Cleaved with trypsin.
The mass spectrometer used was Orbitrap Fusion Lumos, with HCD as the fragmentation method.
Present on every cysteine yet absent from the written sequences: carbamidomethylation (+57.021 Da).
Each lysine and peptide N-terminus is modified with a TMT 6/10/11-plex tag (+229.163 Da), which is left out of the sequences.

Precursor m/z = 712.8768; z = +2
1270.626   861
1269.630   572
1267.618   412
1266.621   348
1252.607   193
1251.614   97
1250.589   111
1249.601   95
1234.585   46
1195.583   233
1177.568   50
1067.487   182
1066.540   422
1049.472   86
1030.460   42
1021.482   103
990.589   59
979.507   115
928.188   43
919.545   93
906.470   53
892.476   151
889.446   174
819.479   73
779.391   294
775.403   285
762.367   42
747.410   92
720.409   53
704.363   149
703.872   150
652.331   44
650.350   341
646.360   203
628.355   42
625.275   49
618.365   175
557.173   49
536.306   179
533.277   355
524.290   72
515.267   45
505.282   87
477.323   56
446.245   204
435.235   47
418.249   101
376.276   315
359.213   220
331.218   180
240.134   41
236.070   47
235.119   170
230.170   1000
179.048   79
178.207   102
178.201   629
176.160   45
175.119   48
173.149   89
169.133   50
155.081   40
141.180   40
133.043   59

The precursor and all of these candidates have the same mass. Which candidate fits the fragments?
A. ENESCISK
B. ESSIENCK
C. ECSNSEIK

Answer: B
Matched b and y ion counts: 4 for A, 14 for B and 5 for C.

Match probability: 99%
Identified fragments: y1 = 376.276; y2 = 536.306; y3 = 650.350; y4 = 779.391; y5 = 892.476; y6 = 979.507; y7 = 1066.540; b1 = 359.213; b2 = 446.245; b3 = 533.277; b4 = 646.360; b5 = 775.403; b6 = 889.446; b7 = 1049.472; y4-NH3 = 762.367; b3-H2O = 515.267; b4-H2O = 628.355; a1 = 331.218; a2 = 418.249; a3 = 505.282; a4 = 618.365; a5 = 747.410; a7 = 1021.482; precursor-H2O(2+) = 703.872; precursor-NH3(2+) = 704.363; immonium C(cam) = 133.043; cleaved tag = 230.170